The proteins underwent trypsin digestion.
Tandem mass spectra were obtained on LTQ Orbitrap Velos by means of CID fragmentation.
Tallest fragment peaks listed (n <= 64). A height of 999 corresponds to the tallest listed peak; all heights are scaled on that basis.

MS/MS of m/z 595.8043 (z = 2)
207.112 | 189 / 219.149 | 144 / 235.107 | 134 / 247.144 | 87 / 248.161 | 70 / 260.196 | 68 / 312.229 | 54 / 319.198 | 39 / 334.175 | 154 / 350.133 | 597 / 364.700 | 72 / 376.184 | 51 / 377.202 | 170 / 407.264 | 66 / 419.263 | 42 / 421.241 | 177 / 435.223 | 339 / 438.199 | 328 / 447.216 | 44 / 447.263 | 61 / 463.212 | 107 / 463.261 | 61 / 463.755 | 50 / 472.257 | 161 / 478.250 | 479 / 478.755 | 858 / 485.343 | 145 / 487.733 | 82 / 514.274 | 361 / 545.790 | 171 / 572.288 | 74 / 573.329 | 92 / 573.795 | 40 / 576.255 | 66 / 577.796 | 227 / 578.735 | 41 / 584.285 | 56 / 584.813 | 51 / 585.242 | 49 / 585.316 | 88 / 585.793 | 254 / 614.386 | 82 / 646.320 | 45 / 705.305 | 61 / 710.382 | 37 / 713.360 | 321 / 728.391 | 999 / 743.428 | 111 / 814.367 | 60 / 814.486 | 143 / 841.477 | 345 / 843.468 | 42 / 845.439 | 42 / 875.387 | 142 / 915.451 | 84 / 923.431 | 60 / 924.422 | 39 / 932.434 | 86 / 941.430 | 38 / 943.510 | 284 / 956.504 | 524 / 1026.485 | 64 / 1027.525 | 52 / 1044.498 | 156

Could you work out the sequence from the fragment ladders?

Neutral precursor mass: 1189.594 Da, from m/z 595.8043 at charge 2+.

y-ion series, C-terminus onward, starting at 19.018 (water plus a proton):
y 377.202: +358.184 = an unresolved gap
y 478.250: +101.048 = T
y 728.391: +250.141 = a gap that may be H + L/I (this step gives no order)
y 841.477: +113.086 = L/I
y 956.504: +115.027 = D
MH+ exceeds the last y ion by 234.10, corresponding to a gap that may be A + Y, or F + S, or H + P (this step gives no order)

b series from the N-terminal end, starting value H+ (1.007):
b2 235.107: +234.100 = a gap that may be A + Y, or F + S, or H + P (this step gives no order)
b3 350.133: +115.026 = D
b 713.360: +363.227 = an unresolved gap
b 915.451: +202.091 = a gap that may be A + M, or C + V, or T + T (this step gives no order)
b 1044.498: +129.047 = E
The whole peptide (MH+ - H2O) lies 128.09 above the last b ion, matching K

Between the cleavages of b 915.451 and y 377.202, by the precursor mass: 101.04 = T

Putting the steps together: <gap 234.100>DL<gap 250.141>TTEK. This is not a full sequence. Mass does not tell L from I, so L stands for either.

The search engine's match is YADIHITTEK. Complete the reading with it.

- YA: calculated 234.100, observed 234.100
- HI: calculated 250.143, observed 250.141
Its calculated mass is 1189.598 Da, and the precursor gives 1189.594.

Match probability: 99%
Assigned peaks:
207.112 a2
235.107 b2
350.133 b3
364.700 y6^2
377.202 y3
421.241 y7^2
478.250 y4
478.755 y8^2
514.274 y9^2
573.329 y5-H2O
710.382 y6-H2O
713.360 b6
728.391 y6
841.477 y7
915.451 b8
956.504 y8
1026.485 b9-H2O
1044.498 b9